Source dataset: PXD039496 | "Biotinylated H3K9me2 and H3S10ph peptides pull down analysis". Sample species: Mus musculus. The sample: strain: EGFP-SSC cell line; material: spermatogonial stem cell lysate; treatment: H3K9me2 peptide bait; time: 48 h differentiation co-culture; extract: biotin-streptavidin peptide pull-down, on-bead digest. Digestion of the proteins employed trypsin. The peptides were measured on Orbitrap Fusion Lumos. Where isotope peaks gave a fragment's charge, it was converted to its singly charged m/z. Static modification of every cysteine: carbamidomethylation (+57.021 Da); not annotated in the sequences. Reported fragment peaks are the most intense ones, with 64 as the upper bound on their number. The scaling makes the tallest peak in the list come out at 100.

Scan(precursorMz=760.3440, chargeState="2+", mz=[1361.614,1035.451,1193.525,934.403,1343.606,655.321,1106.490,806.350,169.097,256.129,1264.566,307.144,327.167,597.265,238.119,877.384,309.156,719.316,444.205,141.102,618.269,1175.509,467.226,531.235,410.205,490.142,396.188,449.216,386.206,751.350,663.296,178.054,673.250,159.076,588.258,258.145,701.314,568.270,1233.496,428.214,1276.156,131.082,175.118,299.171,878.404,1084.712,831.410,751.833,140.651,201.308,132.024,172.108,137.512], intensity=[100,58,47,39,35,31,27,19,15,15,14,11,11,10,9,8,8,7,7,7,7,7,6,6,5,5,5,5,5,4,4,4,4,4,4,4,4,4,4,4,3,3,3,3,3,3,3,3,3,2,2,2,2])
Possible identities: {"GTPASATGASTSSHCK": 0.99}
Formula: C59H98N20O25S; Protein match: Treacle protein (Tcof1, O08784); Residues: 566-581; Order not shown by the fragments: G1-T2, C15-K16
Annotated peaks: 1361.614: y14; 1035.451: y10; 1193.525: y12; 934.403: y9; 1343.606: y14-18; 1106.490: y11; 806.350: y7; 169.097: internal PA; 256.129: b3; 1264.566: y13; 307.144: y2; 327.167: b4; 597.265: y12^2; 238.119: b3-18; 877.384: y8; 309.156: b4-18; 719.316: y6; 444.205: y3; 141.102: internal PA-28; 618.269: y5; 1175.509: y12-18; 467.226: b6-18; 531.235: y4; 396.188: b5-18; 159.076: b2; 588.258: y12-18^2; 568.270: b7-18; 428.214: internal PASAT; 131.082: a2; 299.171: a4; 751.833: precursor-17^2